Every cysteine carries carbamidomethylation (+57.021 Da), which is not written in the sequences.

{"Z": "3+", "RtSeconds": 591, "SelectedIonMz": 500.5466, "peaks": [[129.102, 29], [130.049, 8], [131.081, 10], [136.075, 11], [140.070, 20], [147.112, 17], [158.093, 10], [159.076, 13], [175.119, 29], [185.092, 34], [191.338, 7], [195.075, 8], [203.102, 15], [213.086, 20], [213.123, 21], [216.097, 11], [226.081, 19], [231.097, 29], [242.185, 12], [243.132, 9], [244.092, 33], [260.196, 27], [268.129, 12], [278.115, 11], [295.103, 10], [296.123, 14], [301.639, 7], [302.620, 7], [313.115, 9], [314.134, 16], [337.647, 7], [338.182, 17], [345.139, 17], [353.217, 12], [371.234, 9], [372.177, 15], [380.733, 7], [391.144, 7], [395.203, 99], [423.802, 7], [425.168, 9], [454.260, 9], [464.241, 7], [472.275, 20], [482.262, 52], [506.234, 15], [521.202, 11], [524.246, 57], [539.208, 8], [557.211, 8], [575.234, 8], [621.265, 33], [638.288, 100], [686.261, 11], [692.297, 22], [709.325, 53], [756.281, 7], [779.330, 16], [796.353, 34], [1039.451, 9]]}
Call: ETTENESANEGYR
Reliability: 0.99
Modifications: none; Theoretical neutral mass: 1498.6172 Da; Explained intensity: 61%; From protein: Photosystem II protein D1 (psbA, P83755); Location: 226-238; Species: Arabidopsis thaliana; Residues whose order the peaks leave open: E1-T2, T3-E4
Identified fragments:
131.081 → int. SA-CO
136.075 → imm. Y
158.093 → y1-NH3
159.076 → int. SA
175.119 → y1
203.102 → a2
213.086 → b2-H2O
216.097 → int. EN-CO
226.081 → int. EN-H2O
231.097 → b2
244.092 → int. EN
314.134 → b3-H2O
338.182 → y2
345.139 → int. TEN
395.203 → y3
506.234 → y4-H2O
524.246 → y4
575.234 → b5
621.265 → y5-NH3
638.288 → y5
686.261 → b6-H2O
692.297 → y6-NH3
709.325 → y6
779.330 → y7-NH3
796.353 → y7
1039.451 → y9

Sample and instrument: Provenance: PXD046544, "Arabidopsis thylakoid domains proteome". This sample is of Arabidopsis thaliana origin. Sample conditions: strain: Col-0; genotype: wild type; material: thylakoid grana fraction. Proteins were subjected to digestion with trypsin. Spectra were acquired by HCD fragmentation; the instrument was Q Exactive.